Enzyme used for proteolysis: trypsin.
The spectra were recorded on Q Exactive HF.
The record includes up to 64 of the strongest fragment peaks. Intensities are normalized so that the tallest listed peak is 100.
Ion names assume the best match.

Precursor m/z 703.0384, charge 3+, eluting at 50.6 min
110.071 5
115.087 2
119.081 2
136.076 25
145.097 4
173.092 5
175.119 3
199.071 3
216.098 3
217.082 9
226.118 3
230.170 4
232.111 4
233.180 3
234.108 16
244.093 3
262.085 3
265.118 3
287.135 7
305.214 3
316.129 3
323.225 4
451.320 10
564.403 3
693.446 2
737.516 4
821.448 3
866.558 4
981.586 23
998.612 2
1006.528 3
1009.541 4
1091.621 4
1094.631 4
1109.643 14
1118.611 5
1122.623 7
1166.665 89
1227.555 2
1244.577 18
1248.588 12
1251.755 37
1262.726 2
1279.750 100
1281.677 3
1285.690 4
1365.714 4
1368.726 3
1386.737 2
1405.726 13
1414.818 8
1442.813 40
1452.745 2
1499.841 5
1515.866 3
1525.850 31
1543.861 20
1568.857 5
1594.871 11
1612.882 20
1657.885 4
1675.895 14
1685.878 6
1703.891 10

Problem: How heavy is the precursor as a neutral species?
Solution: 2106.093 Da. Working: subtract the proton mass 1.00728 from the m/z, then multiply by 3.

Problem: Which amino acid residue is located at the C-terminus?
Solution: That is asparagine (N).

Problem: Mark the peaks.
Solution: {"136.076": "immonium Y", "145.097": "int(AT-CO)", "173.092": "int(AT)", "216.098": "y(2)-H2O", "217.082": "y(2)-NH3", "234.108": "y(2)", "244.093": "int(DQ)", "262.085": "int(TC(+57.02))", "265.118": "int(YT)", "287.135": "y(3)-H2O", "305.214": "cleaved tag", "737.516": "b(1)", "866.558": "b(2)", "981.586": "b(3)", "1109.643": "b(4)", "1166.665": "b(5)", "1251.755": "a(6)", "1262.726": "b(6)-NH3", "1279.750": "b(6)", "1414.818": "a(7)", "1442.813": "b(7)", "1515.866": "a(8)", "1525.850": "b(8)-H2O", "1543.861": "b(8)", "1675.895": "a(9)", "1685.878": "b(9)-H2O", "1703.891": "b(9)"}

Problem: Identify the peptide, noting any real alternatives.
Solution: (+304.21)-K(+304.21)EDQGIYTC(+57.02)VATN, very strong, 99%

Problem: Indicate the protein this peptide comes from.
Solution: Neurofascin (Nfasc, P97685), residues 493 to 505.

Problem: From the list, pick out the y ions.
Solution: y2.

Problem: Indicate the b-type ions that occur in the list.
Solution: b1, b2, b3, b4, b5, b6, b7, b8 and b9.

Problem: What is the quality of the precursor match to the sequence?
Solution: The theoretical value, m/z 703.0377, yields a relative error of +1.0 ppm.